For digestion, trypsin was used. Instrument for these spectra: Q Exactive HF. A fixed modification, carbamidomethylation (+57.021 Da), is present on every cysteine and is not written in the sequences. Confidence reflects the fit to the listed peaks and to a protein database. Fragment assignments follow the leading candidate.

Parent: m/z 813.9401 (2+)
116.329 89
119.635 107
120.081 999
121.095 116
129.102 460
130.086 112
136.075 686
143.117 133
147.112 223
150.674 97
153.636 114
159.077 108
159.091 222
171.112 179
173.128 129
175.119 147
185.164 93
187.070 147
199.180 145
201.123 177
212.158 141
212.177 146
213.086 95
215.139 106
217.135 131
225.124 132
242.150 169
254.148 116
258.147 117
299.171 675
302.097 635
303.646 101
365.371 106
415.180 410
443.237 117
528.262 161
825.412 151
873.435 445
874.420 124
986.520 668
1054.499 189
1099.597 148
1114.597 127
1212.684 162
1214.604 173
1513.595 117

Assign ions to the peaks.
y(8) (986.52) | b(3) (302.10) | y(7) (873.44) | b(4) (415.18) | y(10) (1212.68) | b(5) (528.26) | y(9) (1099.60) | b(2) (187.07) | y(1) (175.12) | a(2) (159.08)

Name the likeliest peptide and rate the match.
DADILILDQDLNIR, 99%